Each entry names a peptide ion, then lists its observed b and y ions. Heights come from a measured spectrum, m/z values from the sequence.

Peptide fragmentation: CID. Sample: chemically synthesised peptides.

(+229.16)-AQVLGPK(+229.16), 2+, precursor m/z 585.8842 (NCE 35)
```
* 301.21[26] <b1>
* 376.28[41] <y1>
* 429.27[68] <b2>
* 473.33[53] <y2>
* 528.33[72] <b3>
* 530.35[100] <y3>
* 641.42[67] <b4>
* 643.43[82] <y4>
* 698.44[39] <b5>
* 742.50[33] <y5>
* 795.49[2] <b6>
* 870.56[21] <y6>
```

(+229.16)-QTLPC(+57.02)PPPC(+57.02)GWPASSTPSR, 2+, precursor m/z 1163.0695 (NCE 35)
```
* 358.23[13] <b1>
* 359.20[4] <y3>
* 459.28[29] <b2>
* 460.25[7] <y4>
* 547.28[3] <y5>
* 572.36[61] <b3>
* 634.32[4] <y6>
* 651.80[2] <y12(2+)>
* 669.41[4] <b4>
* 700.32[5] <y13(2+)>
* 705.35[2] <y7>
* 748.85[20] <y14(2+)>
* 802.41[48] <y8>
* 828.87[2] <y15(2+)>
* 829.44[55] <b5>
* 877.39[4] <y16(2+)>
* 926.50[5] <b6>
* 933.93[2] <y17(2+)>
* 988.48[5] <y9>
* 1023.55[2] <b7>
* 1045.51[9] <y10>
* 1120.60[2] <b8>
* 1205.54[2] <y11>
* 1280.63[4] <b9>
* 1302.59[12] <y12>
* 1337.65[3] <b10>
* 1399.64[15] <y13>
* 1496.70[90] <y14>
* 1523.73[16] <b11>
* 1656.73[5] <y15>
* 1691.82[2] <b13>
* 1753.78[100] <y16>
* 1866.86[6] <y17>
* 1966.94[3] <b16>
* 1967.91[10] <y18>
```

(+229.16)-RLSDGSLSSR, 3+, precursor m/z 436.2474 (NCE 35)
```
* 175.12[12] <y1>
* 193.64[2] <b1(2+)>
* 250.18[2] <b2(2+)>
* 262.15[10] <y2>
* 275.15[2] <y5(2+)>
* 293.70[9] <b3(2+)>
* 303.66[2] <y6(2+)>
* 349.18[17] <y3>
* 351.21[100] <b4(2+)>
* 361.18[3] <y7(2+)>
* 379.72[10] <b5(2+)>
* 386.27[8] <b1>
* 404.69[19] <y8(2+)>
* 423.24[71] <b6(2+)>
* 461.24[2] <y9(2+)>
* 462.27[28] <y4>
* 479.78[15] <b7(2+)>
* 499.36[10] <b2>
* 523.30[21] <b8(2+)>
* 549.30[11] <y5>
* 566.81[10] <b9(2+)>
* 586.39[1] <b3>
* 606.32[44] <y6>
* 721.35[2] <y7>
* 808.38[1] <y8>
```

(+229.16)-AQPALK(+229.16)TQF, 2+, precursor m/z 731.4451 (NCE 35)
```
* 294.14[2] <y2>
* 301.21[27] <b1>
* 376.73[3] <y4(2+)>
* 395.19[1] <y3>
* 429.27[53] <b2>
* 468.79[2] <y6(2+)>
* 517.32[1] <y7(2+)>
* 526.32[3] <b3>
* 534.35[30] <b6(2+)>
* 584.88[22] <b7(2+)>
* 597.36[7] <b4>
* 648.91[66] <b8(2+)>
* 710.44[9] <b5>
* 752.45[12] <y4>
* 865.53[9] <y5>
* 936.57[4] <y6>
* 1033.62[100] <y7>
* 1067.70[4] <b6>
* 1161.68[17] <y8>
```

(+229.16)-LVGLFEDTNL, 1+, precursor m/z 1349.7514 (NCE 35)
```
* 442.32[11] <b2>
* 499.34[14] <b3>
* 612.43[24] <b4>
* 759.50[24] <b5>
* 888.54[29] <b6>
* 1003.57[100] <b7>
* 1007.50[4] <y9>
* 1104.61[21] <b8>
* 1218.66[39] <b9>
```

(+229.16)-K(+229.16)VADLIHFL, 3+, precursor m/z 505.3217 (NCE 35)
```
* 279.17[28] <y2>
* 343.75[6] <b2(2+)>
* 416.23[11] <y3>
* 436.78[25] <b4(2+)>
* 493.33[22] <b5(2+)>
* 549.87[100] <b6(2+)>
* 618.40[56] <b7(2+)>
* 642.40[6] <y5>
* 1098.73[6] <b6>
```

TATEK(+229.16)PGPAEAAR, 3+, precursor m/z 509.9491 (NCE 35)
```
* 173.09[5] <b2>
* 175.12[2] <y1>
* 274.14[2] <b3>
* 307.67[6] <y6(2+)>
* 317.19[1] <y3>
* 336.18[2] <y7(2+)>
* 380.72[52] <b5(2+)>
* 384.70[100] <y8(2+)>
* 403.18[2] <b4>
* 429.25[4] <b6(2+)>
* 446.24[5] <y4>
* 457.76[11] <b7(2+)>
* 541.81[2] <b9(2+)>
* 563.33[10] <y9(2+)>
* 606.33[2] <b10(2+)>
* 614.33[11] <y6>
* 627.85[10] <y10(2+)>
* 641.85[3] <b11(2+)>
* 671.35[6] <y7>
* 677.36[3] <b12(2+)>
* 678.38[14] <y11(2+)>
* 760.44[29] <b5>
* 768.40[100] <y8>
```

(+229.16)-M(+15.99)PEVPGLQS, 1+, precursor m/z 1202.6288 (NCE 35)
```
* 377.21[8] <b1>
* 501.27[24] <y5>
* 600.34[4] <y6>
* 603.30[22] <b3>
* 702.37[100] <b4>
* 799.42[2] <b5>
* 826.43[34] <y8>
* 856.44[3] <b6>
* 969.53[23] <b7>
* 1097.59[45] <b8>
```

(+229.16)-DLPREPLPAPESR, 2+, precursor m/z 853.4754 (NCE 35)
```
* 262.15[4] <y2>
* 345.20[6] <b1>
* 458.28[2] <b2>
* 488.25[2] <y4>
* 576.31[2] <y10(2+)>
* 624.84[5] <y11(2+)>
* 656.34[3] <y6>
* 681.38[100] <y12(2+)>
* 711.44[2] <b4>
* 722.90[2] <b11(2+)>
* 766.42[4] <b12(2+)>
* 840.48[5] <b5>
* 866.47[11] <y8>
* 995.52[4] <y9>
* 1050.61[2] <b7>
* 1218.70[2] <b9>
* 1248.67[1] <y11>
* 1361.75[5] <y12>
* 1444.80[8] <b11>
* 1531.83[2] <b12>
```